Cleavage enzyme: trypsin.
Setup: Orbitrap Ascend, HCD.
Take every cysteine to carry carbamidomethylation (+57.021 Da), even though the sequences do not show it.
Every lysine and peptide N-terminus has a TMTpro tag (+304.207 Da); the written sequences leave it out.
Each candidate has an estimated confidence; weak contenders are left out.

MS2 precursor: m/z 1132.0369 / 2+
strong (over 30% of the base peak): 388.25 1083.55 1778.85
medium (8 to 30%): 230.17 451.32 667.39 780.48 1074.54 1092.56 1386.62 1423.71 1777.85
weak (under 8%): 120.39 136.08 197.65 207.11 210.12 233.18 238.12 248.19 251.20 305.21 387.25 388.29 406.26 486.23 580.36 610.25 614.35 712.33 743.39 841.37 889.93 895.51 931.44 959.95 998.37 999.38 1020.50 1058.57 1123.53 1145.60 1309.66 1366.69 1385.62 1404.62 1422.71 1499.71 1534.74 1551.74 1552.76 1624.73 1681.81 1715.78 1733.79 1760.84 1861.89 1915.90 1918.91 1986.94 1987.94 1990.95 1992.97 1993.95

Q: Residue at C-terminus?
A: Lysine, K.

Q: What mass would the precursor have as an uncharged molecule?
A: 2262.059 Da; that is (m/z − 1.00728) times 2.

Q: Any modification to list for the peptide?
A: Yes, report phosphorylation on T1.

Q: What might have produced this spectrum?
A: T(ph)PEEGGYSYDISEK (very strong, 99%)

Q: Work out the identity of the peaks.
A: {"y1 +K": 451.32, "y2 +E": 580.36, "y3 +S": 667.39, "y4 +I": 780.48, "y5 +D": 895.51, "y6 +Y": 1058.57, "y7 +S": 1145.60, "y10 +GGY": 1422.71, "y11 +E": 1551.74, "y13 +PE": 1777.85, "b1 +T(ph)": 486.23, "b3 +PE": 712.33, "b4 +E": 841.37, "b3-H3PO4": 614.35, "b4-H3PO4": 743.39, "b7-H3PO4": 1020.50, "b10-H3PO4": 1385.62, "precursor-NH3^2+": 1123.53, "imm Y": 136.08, "intact tag": 305.21}